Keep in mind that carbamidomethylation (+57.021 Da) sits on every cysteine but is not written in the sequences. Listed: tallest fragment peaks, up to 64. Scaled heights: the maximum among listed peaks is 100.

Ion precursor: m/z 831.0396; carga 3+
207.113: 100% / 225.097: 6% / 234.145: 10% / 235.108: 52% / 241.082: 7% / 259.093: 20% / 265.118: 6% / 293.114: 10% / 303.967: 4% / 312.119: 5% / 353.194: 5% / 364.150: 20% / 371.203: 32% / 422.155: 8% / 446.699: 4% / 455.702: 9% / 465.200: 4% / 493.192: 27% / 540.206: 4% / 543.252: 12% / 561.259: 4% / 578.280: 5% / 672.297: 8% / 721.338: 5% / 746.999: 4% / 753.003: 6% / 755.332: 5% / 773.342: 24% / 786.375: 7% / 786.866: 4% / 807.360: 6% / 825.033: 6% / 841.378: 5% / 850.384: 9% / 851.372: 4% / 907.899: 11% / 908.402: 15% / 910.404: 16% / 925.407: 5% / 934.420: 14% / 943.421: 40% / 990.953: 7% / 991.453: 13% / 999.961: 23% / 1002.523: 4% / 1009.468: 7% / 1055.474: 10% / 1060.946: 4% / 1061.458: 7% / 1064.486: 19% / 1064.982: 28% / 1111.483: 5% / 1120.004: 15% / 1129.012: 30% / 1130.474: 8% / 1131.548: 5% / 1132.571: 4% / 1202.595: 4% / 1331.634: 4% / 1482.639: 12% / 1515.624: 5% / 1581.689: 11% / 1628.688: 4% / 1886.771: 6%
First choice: AYEEIADEERFEVHTEGDHSK
Confidence in the match: 99%
Elemental formula: C106H155N29O41 | Share of listed intensity explained: 86% | Cleavages seen: 15 of 20 | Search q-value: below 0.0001 | Protein match: Myomesin 2 (Myom2, Q14BI5) | Protein positions: 946-966 | Precursor neutral mass: 2490.097 Da | Order not fixed by the main ion series: R10-E12, G17-D18, S20-K21
Assignments: 234.15 is y2+ | 371.20 is y3+ | 543.25 is y5+ | 672.30 is y6+ | 773.34 is y7+ | 910.40 is y8+ | 455.70 is y8++ | 1009.47 is y9+ | 721.34 is y12++ | 850.38 is y14++ | 907.90 is y15++ | 943.42 is y16++ | 999.96 is y17++ | 1064.49 is y18++ | 1129.01 is y19++ | 753.00 is y19+++ | 807.36 is y20+++ | 235.11 is b2+ | 364.15 is b3+ | 493.19 is b4+ | 1482.64 is b12+ | 1060.95 is b18++ | 353.19 is y3-H2O+ | 755.33 is y7-H2O+ | 446.70 is y8-H2O++ | 991.45 is y9-H2O+ | 841.38 is y14-H2O++ | 934.42 is y16-H2O++ | 990.95 is y17-H2O++ | 1055.47 is y18-H2O++ | 1120.00 is y19-H2O++ | 851.37 is b14-NH3++ | 207.11 is a2+ | 465.20 is a4+ | 825.03 is p-H2O+++ | 225.10 is HS internal | 241.08 is EE-H2O internal | 259.09 is EE internal | 265.12 is YE-CO internal | 293.11 is YE internal | 422.16 is YEE internal | 908.40 is y15++ isotope | 1064.98 is y18++ isotope

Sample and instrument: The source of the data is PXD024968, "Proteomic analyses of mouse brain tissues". The specimen is from Mus musculus. Tissue proteins run briefly into an SDS-PAGE gel, single band excised, trypsin digested; label-free shotgun LC-MS/MS on a Q Exactive HF; Mascot search against mouse SwissProt. The protease used was trypsin. The mass spectrometer used was Q Exactive HF, with HCD as the fragmentation method.